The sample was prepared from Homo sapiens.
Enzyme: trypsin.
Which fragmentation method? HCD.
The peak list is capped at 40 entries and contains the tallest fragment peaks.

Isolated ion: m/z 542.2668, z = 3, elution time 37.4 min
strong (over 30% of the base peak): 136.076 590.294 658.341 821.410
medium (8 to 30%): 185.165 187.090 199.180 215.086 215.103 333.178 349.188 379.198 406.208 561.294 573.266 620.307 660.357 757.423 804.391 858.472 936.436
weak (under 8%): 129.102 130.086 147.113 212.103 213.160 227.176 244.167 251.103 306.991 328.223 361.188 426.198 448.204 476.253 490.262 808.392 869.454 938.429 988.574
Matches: {"PSPPPNVDYPLDGEK": "firm"}
Chemical formula: C73H109N17O25 | Theoretical neutral mass: 1623.7781 Da | Organism: Homo sapiens | Residues the ladder does not order: P1-P4, G13-E14
Labelled peaks: [(147.113, "y1+"), (333.178, "y3+"), (448.204, "y4+"), (561.294, "y5+"), (658.341, "y6+"), (821.410, "y7+"), (936.436, "y8+"), (379.198, "b4+"), (476.253, "b5+"), (590.294, "b6+"), (804.391, "b8+"), (129.102, "y1-H2O+"), (130.086, "y1-NH3+"), (361.188, "b4-H2O+"), (573.266, "b6-NH3+"), (212.103, "internal PN"), (215.103, "internal VD"), (406.208, "internal PPPN"), (426.198, "internal PNVD"), (620.307, "internal PPPNVD"), (136.076, "imm Y")]